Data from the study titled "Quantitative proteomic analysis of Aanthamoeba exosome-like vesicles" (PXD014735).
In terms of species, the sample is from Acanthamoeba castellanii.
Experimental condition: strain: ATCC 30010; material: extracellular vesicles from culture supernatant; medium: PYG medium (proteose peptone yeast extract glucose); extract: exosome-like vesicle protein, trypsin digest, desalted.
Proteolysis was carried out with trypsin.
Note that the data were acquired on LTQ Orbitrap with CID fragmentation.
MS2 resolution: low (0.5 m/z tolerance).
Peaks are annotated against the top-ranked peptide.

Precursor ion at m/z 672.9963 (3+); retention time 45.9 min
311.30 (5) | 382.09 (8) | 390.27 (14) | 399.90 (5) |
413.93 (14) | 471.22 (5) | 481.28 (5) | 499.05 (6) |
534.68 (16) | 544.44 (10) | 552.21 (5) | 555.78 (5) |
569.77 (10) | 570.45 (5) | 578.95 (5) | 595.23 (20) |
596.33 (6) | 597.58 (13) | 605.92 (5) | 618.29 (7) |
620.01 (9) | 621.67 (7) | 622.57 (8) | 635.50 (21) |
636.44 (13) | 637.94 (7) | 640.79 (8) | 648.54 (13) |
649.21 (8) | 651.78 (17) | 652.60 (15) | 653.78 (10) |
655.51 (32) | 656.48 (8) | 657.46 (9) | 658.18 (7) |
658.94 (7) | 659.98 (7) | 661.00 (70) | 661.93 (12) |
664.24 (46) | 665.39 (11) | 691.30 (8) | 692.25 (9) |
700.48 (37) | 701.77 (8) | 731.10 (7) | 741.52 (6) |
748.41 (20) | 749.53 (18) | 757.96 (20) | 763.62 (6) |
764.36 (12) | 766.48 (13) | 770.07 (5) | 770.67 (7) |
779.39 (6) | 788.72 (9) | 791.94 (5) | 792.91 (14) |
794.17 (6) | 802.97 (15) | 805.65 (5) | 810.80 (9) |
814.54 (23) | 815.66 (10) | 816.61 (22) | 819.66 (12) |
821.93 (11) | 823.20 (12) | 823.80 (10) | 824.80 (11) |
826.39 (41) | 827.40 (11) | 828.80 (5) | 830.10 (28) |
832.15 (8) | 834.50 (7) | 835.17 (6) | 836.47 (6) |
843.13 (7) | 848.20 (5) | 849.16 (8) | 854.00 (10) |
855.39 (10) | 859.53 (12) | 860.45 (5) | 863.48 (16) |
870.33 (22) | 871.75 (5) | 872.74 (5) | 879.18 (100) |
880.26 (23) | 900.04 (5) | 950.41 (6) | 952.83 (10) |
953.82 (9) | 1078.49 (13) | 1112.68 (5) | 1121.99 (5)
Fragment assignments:
y(8)	748.41
y(10) +AM	950.41
y(12) +GA	1078.49
y(15)++ +AHI	700.48
y(16)++ +D	757.96
y(18)++ +EI	879.18
y(19)++ +M(ox)	952.83
b(5)	618.29
b(7) +AH	826.39
b(7)++	413.93
b(11)++	569.77
b(17)++	843.13
y(4) or b(3)	390.27
b(12)++ or y(19)+++	635.50
y(17)++ or b(16)++	814.54
b(7) isotope	827.40
Leading candidate: IM(ox)EIDAHIGAAMSGLTGDAK
Probability: 99%
Elemental formula: C84H141N23O30S2
Theoretical neutral mass: 2015.9656 Da
Intensity explained: 28%
Backbone bonds with an ion: 10 of 19
Protein match: Proteasome subunit alpha type (ACA1_389440, L8GES1)
Position in protein: 67-86
Species: Acanthamoeba castellanii
Order not fixed by the main ion series: E3-I4, A6-H7, G9-A10, S13-G17, D18-K20